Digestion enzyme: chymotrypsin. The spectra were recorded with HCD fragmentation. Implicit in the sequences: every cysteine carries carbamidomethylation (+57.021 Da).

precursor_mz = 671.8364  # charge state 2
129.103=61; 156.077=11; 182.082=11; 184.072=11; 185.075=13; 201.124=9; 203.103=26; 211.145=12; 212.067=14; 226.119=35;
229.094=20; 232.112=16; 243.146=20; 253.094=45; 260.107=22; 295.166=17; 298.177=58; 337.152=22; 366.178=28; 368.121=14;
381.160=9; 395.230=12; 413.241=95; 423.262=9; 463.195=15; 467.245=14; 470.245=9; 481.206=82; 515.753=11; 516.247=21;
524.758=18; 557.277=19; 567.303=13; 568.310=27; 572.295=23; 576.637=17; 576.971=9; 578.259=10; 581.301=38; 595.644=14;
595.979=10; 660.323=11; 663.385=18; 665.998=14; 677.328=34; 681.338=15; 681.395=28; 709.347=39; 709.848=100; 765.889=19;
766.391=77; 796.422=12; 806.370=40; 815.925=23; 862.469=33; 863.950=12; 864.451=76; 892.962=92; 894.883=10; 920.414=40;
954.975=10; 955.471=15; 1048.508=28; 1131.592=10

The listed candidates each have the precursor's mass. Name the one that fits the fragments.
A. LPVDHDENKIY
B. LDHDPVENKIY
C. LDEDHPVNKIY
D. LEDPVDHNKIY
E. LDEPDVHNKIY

B fits best. Match counts for b and y ions: 10 for A, 13 for B, 8 for C, 8 for D and 8 for E.

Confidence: confident
Ions assigned: {"y1": 182.082, "a2": 201.124, "y2": 295.166, "b3": 366.178, "DHD internal": 368.121, "y3": 423.262, "b4-H2O": 463.195, "b4": 481.206, "b9-H2O(2+)": 515.753, "b9-NH3(2+)": 516.247, "b9(2+)": 524.758, "PVENK internal": 568.310, "b10-H2O(2+)": 572.295, "b5": 578.259, "b10(2+)": 581.301, "b6": 677.328, "PVENKI internal": 681.395, "b7": 806.370, "y7": 862.469, "b8": 920.414, "b9": 1048.508}